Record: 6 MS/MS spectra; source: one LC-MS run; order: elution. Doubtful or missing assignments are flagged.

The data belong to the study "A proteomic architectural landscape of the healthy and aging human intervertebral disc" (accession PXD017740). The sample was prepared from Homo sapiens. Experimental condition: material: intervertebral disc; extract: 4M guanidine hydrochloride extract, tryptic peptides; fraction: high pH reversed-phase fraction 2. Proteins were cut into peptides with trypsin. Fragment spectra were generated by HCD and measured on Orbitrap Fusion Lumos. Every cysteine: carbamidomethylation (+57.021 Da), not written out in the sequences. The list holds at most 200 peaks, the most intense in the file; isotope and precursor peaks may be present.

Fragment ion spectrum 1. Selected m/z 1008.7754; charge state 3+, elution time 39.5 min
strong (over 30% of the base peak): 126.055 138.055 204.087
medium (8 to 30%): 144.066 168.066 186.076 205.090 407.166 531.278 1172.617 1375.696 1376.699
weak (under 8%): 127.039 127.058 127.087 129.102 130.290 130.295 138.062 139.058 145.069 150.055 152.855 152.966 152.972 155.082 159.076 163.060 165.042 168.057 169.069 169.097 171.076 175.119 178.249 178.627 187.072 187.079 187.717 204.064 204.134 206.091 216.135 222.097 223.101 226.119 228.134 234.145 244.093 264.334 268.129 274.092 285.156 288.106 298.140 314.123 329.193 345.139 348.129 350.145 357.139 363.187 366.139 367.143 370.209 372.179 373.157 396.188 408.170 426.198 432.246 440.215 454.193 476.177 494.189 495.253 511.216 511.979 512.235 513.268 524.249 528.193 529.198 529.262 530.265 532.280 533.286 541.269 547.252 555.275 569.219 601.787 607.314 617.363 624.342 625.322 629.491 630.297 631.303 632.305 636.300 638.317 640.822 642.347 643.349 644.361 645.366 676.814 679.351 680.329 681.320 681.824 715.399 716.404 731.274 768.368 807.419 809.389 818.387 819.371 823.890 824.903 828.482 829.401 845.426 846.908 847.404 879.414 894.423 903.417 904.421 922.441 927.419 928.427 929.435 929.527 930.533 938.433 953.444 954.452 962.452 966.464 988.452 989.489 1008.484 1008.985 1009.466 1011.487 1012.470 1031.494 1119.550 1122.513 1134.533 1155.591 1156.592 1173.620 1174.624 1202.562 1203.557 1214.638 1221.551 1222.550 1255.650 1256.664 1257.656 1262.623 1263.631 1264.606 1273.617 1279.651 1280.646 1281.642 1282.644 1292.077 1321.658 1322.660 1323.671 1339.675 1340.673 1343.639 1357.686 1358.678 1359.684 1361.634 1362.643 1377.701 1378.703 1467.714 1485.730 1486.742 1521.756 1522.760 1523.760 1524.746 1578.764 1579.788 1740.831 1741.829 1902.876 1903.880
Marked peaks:
y5: 531.278
y6: 644.361
y7: 715.399
y9: 929.527
b5: 529.262
b6: 642.347
y1-H2O: 129.102
y2-H2O: 216.135
y5-H2O: 513.268
b6-NH3: 625.322
HexNAc fragment: 138.055
HexNAc fragment: 144.066
HexNAc-2H2O: 168.066
HexNAc-H2O: 186.076
HexNAc: 204.087
HexHexNAc: 366.139
Hex2HexNAc: 528.193
Y0: 1172.617
Y1: 1375.696
Y1+Fuc: 1521.756
Y2: 1578.764
internal PA: 169.097
internal PAE: 298.140
HexNAc fragment M+1: 139.058
HexNAc fragment M+1: 145.069
HexNAc-2H2O M+1: 169.069
HexNAc-H2O M+1: 187.079
HexNAc M+1: 205.090
HexNAc M+2: 206.091
HexHexNAc M+1: 367.143
Hex2HexNAc M+1: 529.198
b5 M+1: 530.265
y5 M+1: 532.280
y5 M+2: 533.286
b6 M+1: 643.349
y6 M+1: 645.366
y7 M+1: 716.404
y9 M+1: 930.533
Y0 M+1: 1173.620
Y0 M+2: 1174.624
Y1 M+1: 1376.699
Y1 M+2: 1377.701
Y1 M+3: 1378.703
Y1+Fuc M+1: 1522.760
Y1+Fuc M+2: 1523.760
First choice: N(+1850.69)ETLALPAESK selected as M+1
Match probability: 0.90
Other possibilities: nothing close
Elemental formula: C122H203N19O68; Calculated mass: 3022.3011 Da; Organism: Homo sapiens; Order not shown by the fragments: N1-E2, T3-L4, P7-K11

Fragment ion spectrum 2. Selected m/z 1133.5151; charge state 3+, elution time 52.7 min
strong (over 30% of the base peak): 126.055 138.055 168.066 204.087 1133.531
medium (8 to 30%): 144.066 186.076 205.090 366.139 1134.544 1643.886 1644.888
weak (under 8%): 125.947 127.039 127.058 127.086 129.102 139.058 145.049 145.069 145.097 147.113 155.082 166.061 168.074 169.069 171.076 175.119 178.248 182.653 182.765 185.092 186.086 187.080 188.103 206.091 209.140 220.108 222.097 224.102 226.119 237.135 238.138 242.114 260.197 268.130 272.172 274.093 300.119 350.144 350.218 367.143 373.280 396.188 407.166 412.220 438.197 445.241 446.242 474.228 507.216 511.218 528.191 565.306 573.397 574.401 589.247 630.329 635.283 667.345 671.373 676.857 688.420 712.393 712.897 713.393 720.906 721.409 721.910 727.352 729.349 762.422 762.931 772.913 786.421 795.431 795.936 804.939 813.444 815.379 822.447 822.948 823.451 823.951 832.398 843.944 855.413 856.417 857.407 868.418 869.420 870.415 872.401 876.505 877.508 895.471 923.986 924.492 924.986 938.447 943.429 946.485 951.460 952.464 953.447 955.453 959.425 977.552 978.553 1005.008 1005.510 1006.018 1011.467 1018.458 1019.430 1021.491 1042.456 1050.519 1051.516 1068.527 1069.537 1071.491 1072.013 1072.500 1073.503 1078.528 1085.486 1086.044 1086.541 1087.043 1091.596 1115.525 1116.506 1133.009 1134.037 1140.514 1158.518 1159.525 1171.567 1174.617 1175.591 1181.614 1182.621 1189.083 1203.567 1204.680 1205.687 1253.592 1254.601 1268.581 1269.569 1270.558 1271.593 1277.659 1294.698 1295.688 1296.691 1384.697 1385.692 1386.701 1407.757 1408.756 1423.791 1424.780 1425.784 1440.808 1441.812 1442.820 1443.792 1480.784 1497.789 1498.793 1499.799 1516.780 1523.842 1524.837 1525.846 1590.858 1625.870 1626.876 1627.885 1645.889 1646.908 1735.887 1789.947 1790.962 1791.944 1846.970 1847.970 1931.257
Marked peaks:
y2: 260.197
y3: 373.280
y5: 573.397
b2: 237.135
b3: 350.218
b8: 868.418
b10: 1068.527
b11: 1181.614
b12: 1294.698
y1-H2O: 129.102
HexNAc fragment: 138.055
HexNAc fragment: 144.066
HexNAc-2H2O: 168.066
HexNAc-H2O: 186.076
HexNAc: 204.087
HexHexNAc: 366.139
Hex2HexNAc: 528.191
Y0^2: 720.906
Y1^2: 822.447
Y2^2: 923.986
Y0: 1440.808
Y1: 1643.886
Y1+Fuc: 1789.947
HexNAc fragment M+1: 139.058
HexNAc fragment M+1: 145.069
HexNAc-2H2O M+1: 169.069
HexNAc-H2O M+1: 187.080
HexNAc M+1: 205.090
HexNAc M+2: 206.091
b2 M+1: 238.138
HexHexNAc M+1: 367.143
y5 M+1: 574.401
Y0^2 M+1: 721.409
Y0^2 M+2: 721.910
Y1^2 M+1: 822.948
Y1^2 M+2: 823.451
Y1^2 M+3: 823.951
b8 M+1: 869.420
b8 M+2: 870.415
Y2^2 M+1: 924.492
Y2^2 M+2: 924.986
b10 M+1: 1069.537
b11 M+1: 1182.621
Y0 M+1: 1441.812
Y0 M+2: 1442.820
Y1 M+1: 1644.888
Y1 M+2: 1645.889
Y1+Fuc M+1: 1790.962
First choice: VHINTTSDSILLK carrying about 1956 Da of N-glycan of unsettled composition, taking the precursor as the M+2 isotope peak
Match probability: 0.90
Other possibilities: nothing close

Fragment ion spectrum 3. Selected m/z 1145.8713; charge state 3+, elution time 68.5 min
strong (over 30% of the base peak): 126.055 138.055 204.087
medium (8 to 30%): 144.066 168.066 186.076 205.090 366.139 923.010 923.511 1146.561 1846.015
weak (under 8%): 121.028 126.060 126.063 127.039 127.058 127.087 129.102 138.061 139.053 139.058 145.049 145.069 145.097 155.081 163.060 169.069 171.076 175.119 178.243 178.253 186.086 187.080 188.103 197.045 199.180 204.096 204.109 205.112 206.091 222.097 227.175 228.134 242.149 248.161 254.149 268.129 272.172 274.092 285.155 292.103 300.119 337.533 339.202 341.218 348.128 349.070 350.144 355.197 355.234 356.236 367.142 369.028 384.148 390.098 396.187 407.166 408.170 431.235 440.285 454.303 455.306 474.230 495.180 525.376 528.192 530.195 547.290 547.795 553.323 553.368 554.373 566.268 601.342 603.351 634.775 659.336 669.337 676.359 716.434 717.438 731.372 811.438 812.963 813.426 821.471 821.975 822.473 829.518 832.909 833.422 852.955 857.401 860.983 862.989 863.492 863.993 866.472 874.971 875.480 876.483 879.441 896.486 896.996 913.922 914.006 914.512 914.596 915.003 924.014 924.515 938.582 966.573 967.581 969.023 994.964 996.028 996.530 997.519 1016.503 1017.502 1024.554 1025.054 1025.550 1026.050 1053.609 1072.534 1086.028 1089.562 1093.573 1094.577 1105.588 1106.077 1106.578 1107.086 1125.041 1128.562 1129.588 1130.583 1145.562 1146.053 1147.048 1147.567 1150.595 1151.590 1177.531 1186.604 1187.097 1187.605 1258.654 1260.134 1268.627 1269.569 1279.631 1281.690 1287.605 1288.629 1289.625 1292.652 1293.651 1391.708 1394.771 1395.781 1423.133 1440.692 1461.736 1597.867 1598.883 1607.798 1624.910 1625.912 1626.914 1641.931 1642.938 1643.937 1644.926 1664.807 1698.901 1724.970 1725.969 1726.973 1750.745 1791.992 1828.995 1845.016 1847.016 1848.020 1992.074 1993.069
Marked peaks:
y2: 248.161
b3: 355.234
b4: 454.303
b5: 553.368
b6: 716.434
b8: 966.573
b9: 1053.609
y1-H2O: 129.102
a5: 525.376
a8: 938.582
HexNAc fragment: 138.055
HexNAc fragment: 144.066
HexNAc-2H2O: 168.066
HexNAc-H2O: 186.076
HexNAc: 204.087
HexHexNAc: 366.139
Hex2HexNAc: 528.192
Y0^2: 821.471
Y1^2: 923.010
Y2^2: 1024.554
Y4^2: 1186.604
Y0: 1641.931
Y1: 1845.016
internal QV: 228.134
internal LQ: 242.149
internal LQV: 341.218
internal LQVV: 440.285
HexNAc fragment M+1: 139.058
HexNAc fragment M+1: 145.069
HexNAc-2H2O M+1: 169.069
HexNAc-H2O M+1: 187.080
HexNAc M+1: 205.090
b3 M+1: 356.236
HexHexNAc M+1: 367.142
b4 M+1: 455.306
b5 M+1: 554.373
b6 M+1: 717.438
Y0^2 M+1: 821.975
Y0^2 M+2: 822.473
Y1^2 M+1: 923.511
Y1^2 M+2: 924.014
Y1^2 M+3: 924.515
b8 M+1: 967.581
Y2^2 M+1: 1025.054
Y2^2 M+2: 1025.550
Y2^2 M+3: 1026.050
Y4^2 M+1: 1187.097
Y4^2 M+2: 1187.605
Y0 M+1: 1642.938
Y0 M+2: 1643.937
Y0 M+3: 1644.926
Y1 M+1: 1846.015
Y1 M+2: 1847.016
Y1 M+3: 1848.020
First choice: LLQVVYLHSNNITK carrying about 1794 Da of N-glycan of unsettled composition
Match probability: 0.90
Other possibilities: nothing close

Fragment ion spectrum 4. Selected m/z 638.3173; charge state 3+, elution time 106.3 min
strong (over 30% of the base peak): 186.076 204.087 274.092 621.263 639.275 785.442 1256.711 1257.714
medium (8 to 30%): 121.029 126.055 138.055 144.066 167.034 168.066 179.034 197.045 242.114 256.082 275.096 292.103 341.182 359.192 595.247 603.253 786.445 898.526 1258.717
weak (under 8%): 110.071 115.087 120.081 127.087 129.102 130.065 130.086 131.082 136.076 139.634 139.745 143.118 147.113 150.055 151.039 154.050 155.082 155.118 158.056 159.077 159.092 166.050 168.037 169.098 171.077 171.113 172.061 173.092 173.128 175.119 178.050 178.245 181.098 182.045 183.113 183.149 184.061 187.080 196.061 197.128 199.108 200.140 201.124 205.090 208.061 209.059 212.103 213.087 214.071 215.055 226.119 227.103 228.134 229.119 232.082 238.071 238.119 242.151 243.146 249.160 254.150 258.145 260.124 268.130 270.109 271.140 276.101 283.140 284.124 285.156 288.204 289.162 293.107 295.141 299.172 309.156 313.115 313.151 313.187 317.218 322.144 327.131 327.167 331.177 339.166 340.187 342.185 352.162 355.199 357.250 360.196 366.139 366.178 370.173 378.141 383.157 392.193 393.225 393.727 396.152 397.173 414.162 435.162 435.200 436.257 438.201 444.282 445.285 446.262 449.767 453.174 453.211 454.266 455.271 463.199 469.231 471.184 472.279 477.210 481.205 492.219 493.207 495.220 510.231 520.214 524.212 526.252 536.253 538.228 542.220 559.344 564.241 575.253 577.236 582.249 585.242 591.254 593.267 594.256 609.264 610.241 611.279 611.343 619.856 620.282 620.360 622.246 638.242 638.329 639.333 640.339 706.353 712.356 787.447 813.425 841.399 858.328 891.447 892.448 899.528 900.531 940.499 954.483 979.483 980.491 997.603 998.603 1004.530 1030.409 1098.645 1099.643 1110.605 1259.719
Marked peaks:
y1: 147.113
y3: 317.218
y4: 446.262
y5: 559.344
y7: 785.442
y7^2: 393.225
y8: 898.526
y9: 997.603
y10: 1098.645
b2: 159.077
b3: 260.124
b4: 359.192
b5: 472.279
b11: 1110.605
y1-H2O: 129.102
b3-H2O: 242.114
b4-H2O: 341.182
b5-H2O: 454.266
a2: 131.082
a5: 444.282
HexNAc fragment: 138.055
HexNAc fragment: 144.066
HexNAc-2H2O: 168.066
HexNAc-H2O: 186.076
HexNAc: 204.087
NeuAc-H2O: 274.092
NeuAc: 292.103
HexHexNAc: 366.139
Y0: 1256.711
internal GI-CO: 143.118
internal AT-H2O: 155.082
internal GI: 171.113
internal AT: 173.092
internal TV-CO: 173.128
internal TV-H2O: 183.113
internal PE-CO: 199.108
internal TV: 201.124
internal PE: 227.103
internal IPE: 340.187
internal PEIE: 469.231
internal PEIEG: 526.252
internal PEIEGI: 639.333
HexNAc-H2O M+1: 187.080
HexNAc M+1: 205.090
NeuAc-H2O M+1: 275.096
NeuAc-H2O M+2: 276.101
NeuAc M+1: 293.107
b4-H2O M+1: 342.185
b4 M+1: 360.196
y7^2 M+1: 393.727
a5 M+1: 445.285
b5-H2O M+1: 455.271
internal PEIEGI M+1: 640.339
y7 M+1: 786.445
y7 M+2: 787.447
y8 M+1: 899.528
y8 M+2: 900.531
y9 M+1: 998.603
y10 M+1: 1099.643
Y0 M+1: 1257.714
Y0 M+2: 1258.717
Y0 M+3: 1259.719
First choice: SATVIPEIEGIK with O-linked sugar of composition HexNAc1Hex1NeuAc1 (+656.228 Da); the site is not settled
Match probability: 0.90
Other possibilities: nothing close

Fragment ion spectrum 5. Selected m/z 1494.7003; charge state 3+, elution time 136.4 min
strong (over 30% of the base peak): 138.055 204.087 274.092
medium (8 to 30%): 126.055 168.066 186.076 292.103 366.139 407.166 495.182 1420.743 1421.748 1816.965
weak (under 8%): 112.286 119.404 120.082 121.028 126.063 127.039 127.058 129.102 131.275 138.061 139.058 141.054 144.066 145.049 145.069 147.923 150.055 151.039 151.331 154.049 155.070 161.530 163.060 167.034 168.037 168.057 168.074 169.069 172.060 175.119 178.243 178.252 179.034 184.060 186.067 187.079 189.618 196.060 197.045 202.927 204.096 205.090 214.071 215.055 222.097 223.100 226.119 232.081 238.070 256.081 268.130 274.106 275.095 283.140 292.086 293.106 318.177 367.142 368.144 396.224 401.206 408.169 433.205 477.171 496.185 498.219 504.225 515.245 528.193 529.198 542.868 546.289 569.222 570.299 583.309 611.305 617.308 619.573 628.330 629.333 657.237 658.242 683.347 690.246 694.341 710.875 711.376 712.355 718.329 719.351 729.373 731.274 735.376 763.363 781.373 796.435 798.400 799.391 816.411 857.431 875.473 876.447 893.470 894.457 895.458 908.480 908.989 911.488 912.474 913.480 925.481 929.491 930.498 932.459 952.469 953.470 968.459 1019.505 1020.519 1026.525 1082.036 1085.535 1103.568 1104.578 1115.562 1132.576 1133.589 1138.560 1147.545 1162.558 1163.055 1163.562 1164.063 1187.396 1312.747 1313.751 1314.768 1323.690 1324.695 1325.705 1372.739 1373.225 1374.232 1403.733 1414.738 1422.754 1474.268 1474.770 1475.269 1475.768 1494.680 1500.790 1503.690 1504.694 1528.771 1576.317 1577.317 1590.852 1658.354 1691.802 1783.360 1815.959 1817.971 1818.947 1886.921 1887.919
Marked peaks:
y3: 318.177
y6: 683.347
y7: 796.435
y9: 1026.525
y12: 1323.690
y13: 1420.743
y13^2: 710.875
y17: 1815.959
y17^2: 908.480
b5: 515.245
b6: 628.330
b8: 816.411
b9: 929.491
y1-H2O: 129.102
b6-NH3: 611.305
b7-NH3: 712.355
b8-H2O: 798.400
b9-H2O: 911.488
b9-NH3: 912.474
HexNAc fragment: 138.055
HexNAc fragment: 144.066
HexNAc-2H2O: 168.066
HexNAc-H2O: 186.076
HexNAc: 204.087
HexHexNAc: 366.139
Hex2HexNAc: 528.193
Y0^2: 1372.739
Y1^2: 1474.268
internal PQ: 226.119
internal PQG: 283.140
internal IPQG: 396.224
HexNAc fragment M+1: 139.058
HexNAc fragment M+1: 145.069
HexNAc-2H2O M+1: 169.069
HexNAc-H2O M+1: 187.079
HexNAc M+1: 205.090
HexHexNAc M+1: 367.142
HexHexNAc M+2: 368.144
Hex2HexNAc M+1: 529.198
b6 M+1: 629.333
y13^2 M+1: 711.376
y17^2 M+1: 908.989
b9-NH3 M+1: 913.480
b9 M+1: 930.498
y12 M+1: 1324.695
y12 M+2: 1325.705
y13 M+1: 1421.748
y13 M+2: 1422.754
Y1^2 M+1: 1474.770
Y1^2 M+2: 1475.269
Y1^2 M+3: 1475.768
y17 M+1: 1816.965
y17 M+2: 1817.971
First choice: IADTNITSIPQGLPPSLTELHLDGNK carrying about 1737 Da of N-glycan of unsettled composition, taking the precursor as the M+1 isotope peak
Match probability: 0.90
Other possibilities: nothing close

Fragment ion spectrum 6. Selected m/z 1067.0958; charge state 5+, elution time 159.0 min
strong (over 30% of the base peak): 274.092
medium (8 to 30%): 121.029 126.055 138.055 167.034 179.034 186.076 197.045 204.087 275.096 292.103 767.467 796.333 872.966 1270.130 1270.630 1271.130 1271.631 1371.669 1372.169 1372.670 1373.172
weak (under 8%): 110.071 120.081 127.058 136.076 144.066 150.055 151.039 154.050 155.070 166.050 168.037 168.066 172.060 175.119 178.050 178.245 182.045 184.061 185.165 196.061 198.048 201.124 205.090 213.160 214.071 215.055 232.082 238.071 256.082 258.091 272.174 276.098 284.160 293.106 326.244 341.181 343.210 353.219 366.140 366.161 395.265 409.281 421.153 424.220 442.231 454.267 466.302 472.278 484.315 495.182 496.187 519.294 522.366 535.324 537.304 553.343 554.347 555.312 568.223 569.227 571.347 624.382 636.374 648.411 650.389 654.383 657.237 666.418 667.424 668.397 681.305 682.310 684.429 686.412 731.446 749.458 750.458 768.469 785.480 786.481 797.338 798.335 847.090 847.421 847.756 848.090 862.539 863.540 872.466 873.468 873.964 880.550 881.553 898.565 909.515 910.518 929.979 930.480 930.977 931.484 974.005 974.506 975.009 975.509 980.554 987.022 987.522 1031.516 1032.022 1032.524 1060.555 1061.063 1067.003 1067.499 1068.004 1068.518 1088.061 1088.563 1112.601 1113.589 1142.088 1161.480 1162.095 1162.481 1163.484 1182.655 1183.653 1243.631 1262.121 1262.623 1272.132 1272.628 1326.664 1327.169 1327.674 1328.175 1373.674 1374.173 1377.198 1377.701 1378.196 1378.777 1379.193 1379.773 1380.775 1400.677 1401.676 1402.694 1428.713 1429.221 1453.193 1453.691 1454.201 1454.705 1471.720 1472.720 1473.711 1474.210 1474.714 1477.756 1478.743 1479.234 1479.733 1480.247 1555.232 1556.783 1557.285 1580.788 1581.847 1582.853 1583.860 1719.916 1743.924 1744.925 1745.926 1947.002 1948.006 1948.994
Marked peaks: none made
First choice: unassigned